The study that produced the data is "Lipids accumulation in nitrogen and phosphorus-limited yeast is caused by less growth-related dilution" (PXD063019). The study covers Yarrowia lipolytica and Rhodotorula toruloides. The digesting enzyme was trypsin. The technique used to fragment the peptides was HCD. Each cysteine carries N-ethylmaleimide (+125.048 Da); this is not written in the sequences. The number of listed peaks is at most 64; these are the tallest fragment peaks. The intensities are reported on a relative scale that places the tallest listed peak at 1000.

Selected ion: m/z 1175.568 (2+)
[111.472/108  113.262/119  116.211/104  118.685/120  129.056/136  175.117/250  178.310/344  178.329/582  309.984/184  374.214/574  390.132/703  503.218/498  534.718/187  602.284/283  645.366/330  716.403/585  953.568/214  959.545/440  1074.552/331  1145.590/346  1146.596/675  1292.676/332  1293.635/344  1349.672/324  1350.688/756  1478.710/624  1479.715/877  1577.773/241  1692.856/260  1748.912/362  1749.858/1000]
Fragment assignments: 1479.715 y15 M+1 | 390.132 b3 | 1478.710 y15 | 716.403 y7 | 374.214 y3 | 503.218 b4 | 1145.590 y12 | 1292.676 y13 | 1074.552 y11 | 645.366 y6 | 1349.672 y14 | 602.284 b5 | 175.117 y1 | 1577.773 y16
Possible peptides:
- MEELVGNVEGFADSGVASAIAQR (confidence 0.99)
Matched intensity: 51% | Backbone bonds with an ion: 13 of 22 | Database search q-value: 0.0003 | Neutral mass: 2349.121 Da | Stretches of unproven order: M1-E3, G6-N7, D13-V16, S18-I20, A21-Q22